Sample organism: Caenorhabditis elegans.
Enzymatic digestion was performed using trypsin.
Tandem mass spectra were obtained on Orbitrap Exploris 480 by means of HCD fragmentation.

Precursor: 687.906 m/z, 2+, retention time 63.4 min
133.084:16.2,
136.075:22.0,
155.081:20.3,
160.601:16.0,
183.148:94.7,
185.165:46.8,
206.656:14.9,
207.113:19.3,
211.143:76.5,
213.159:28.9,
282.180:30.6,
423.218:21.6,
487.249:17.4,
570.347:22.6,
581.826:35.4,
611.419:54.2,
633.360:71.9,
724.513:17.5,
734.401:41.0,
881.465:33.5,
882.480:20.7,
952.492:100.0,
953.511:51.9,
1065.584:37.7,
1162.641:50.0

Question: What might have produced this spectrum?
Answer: VIPLAFTPLFEK - near certain

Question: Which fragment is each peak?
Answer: 185.165 (a2); 213.159 (b2); 282.180 (PLA internal); 423.218 (y3); 487.249 (PLFE internal); 581.826 (y10^2); 633.360 (y5); 734.401 (y6); 881.465 (y7); 952.492 (y8); 1065.584 (y9); 1162.641 (y10)

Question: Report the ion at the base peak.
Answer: m/z 952.492 = y8; the last 8 residues (AFTPLFEK), charge 1+.

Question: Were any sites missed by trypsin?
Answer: No missed sites.

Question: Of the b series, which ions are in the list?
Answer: b2.

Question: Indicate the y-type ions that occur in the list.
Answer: y3, y5, y6, y7, y8, y9 and y10.